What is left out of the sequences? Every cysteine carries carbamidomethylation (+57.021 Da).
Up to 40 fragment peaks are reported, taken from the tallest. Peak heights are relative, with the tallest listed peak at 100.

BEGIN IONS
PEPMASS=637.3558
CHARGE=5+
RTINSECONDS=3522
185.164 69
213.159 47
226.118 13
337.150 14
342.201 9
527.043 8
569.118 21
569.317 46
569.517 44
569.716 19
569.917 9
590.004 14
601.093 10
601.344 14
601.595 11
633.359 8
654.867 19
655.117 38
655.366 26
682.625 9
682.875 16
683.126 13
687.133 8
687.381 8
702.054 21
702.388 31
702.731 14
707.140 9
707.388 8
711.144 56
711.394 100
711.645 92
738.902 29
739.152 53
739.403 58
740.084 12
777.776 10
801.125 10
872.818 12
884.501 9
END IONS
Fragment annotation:
185.164 → a2
213.159 → b2
342.201 → b3
569.118 → y26^5
569.317 → y26^5 M+1
569.517 → y26^5 M+2
569.716 → y26^5 M+3
590.004 → y16^3
702.054 → y19^3
702.388 → y19^3 M+1
801.125 → y22^3
872.818 → y24^3
884.501 → y16^2
Hits: {"LVEPQSQALLHAQPIISIRVWGVGRDSGR": "60%"}

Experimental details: Species: Homo sapiens. Protein digestion was performed with trypsin. Peptide fragmentation: HCD.